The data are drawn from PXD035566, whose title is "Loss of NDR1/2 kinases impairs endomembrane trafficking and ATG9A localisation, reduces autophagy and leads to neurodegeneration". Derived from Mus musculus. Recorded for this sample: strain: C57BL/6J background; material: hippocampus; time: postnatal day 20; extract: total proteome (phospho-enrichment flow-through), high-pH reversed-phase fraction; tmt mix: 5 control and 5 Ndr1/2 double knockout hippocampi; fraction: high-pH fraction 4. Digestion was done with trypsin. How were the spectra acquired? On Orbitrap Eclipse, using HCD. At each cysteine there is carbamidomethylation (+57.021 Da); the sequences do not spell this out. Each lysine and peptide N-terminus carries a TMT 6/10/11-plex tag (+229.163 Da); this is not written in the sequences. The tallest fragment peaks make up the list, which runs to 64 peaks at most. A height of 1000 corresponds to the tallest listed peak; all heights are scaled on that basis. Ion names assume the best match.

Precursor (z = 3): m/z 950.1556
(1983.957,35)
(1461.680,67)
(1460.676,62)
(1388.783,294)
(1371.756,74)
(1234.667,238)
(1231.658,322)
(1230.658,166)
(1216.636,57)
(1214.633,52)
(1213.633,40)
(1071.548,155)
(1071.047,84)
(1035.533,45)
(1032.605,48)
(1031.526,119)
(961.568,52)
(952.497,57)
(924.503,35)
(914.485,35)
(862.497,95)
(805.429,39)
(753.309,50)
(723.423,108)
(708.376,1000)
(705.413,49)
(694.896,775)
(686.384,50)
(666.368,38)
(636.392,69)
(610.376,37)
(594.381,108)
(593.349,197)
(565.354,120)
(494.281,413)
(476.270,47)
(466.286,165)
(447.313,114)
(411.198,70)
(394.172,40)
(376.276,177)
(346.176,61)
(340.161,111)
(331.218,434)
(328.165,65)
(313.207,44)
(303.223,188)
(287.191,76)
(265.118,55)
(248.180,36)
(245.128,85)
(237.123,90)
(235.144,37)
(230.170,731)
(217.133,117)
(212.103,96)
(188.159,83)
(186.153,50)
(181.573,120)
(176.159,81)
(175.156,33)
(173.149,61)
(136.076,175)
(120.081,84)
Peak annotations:
y1 +K: 376.28
y2 +A: 447.31
y3 +F: 594.38
y4 +E: 723.42
y10: 1388.78
y10(2+): 694.90
y16(2+): 1071.05
b1 +T: 331.22
b2 +Y: 494.28
b3 +V: 593.35
b4 +D: 708.38
b5 +P: 805.43
b6 +F: 952.50
b10: 1460.68
y4-H2O: 705.41
y5-NH3: 862.50
y6-NH3: 961.57
y7-NH3: 1032.61
y10-NH3: 1371.76
y10-NH3(2+): 686.38
b2-H2O: 476.27
b7-H2O: 1035.53
a1: 303.22
a2: 466.29
a3: 565.35
a6: 924.50
internal-PN: 212.10
internal-PF-CO: 217.13
internal-TY-CO: 237.12
internal-PF: 245.13
internal-TY: 265.12
internal-PFT-H2O: 328.17
internal-PNQ: 340.16
internal-PFT: 346.18
internal-PNQA: 411.20
internal-PNQAVR: 666.37
internal-PFTYED: 753.31
imm. F: 120.08
imm. Y: 136.08
whole tag: 230.17
y16(2+)+i: 1071.55
b10+i: 1461.68
Interpretation: TYVDPFTYEDPNQAVREFAK (0.99)
Elemental formula: C125[13C]8H196N28[15N]2O39
Calculated mass: 2847.4485 Da
Error: -1.2 ppm
Matched intensity: 79%
Bonds covered: 11 of 19
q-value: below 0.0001
From protein: Ephrin type-A receptor 4 (Epha4, Q03137)
Measured neutral mass: 2847.445 Da
Order not fixed by the main ion series: T7-D10, P11-R16